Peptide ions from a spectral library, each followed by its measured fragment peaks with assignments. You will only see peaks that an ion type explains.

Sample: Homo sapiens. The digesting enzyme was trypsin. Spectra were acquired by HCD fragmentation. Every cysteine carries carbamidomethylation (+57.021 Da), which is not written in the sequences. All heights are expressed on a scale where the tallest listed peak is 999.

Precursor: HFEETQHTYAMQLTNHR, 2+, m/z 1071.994
```
1063.488/999 parent-NH3^2
285.135/652 b(2)
1234.604/573 y(10)
1062.989/549 parent-H2O^2
1371.664/539 y(11)
1133.553/513 y(9)
110.072/400 immonium H
970.489/385 y(8)
175.119/344 y(1)
257.140/342 a(2)
396.168/329 b(3)-H2O
543.221/309 b(4)
929.929/262 y(15)^2
772.326/246 b(6)
640.353/238 y(5)
899.453/229 y(7)
1003.464/220 y(16)^2
909.387/212 b(7)
1499.714/199 y(12)
527.269/182 y(4)
881.392/182 a(7)
1244.537/168 b(10)
754.315/168 b(6)-H2O
768.413/162 y(6)
644.266/159 b(5)
920.925/158 y(15)-H2O^2
1858.848/157 y(15)
1600.768/154 y(13)
1010.432/150 b(8)
626.259/142 b(5)-H2O
414.177/139 b(3)
312.178/90 y(2)
1354.627/77 y(11)-NH3
406.160/63 internal-FEE
994.451/62 y(16)-H2O^2
992.424/55 b(8)-H2O
426.222/54 y(3)
277.119/54 internal-FE
496.214/51 internal-ETQH
```
Confidence in the match: 0.99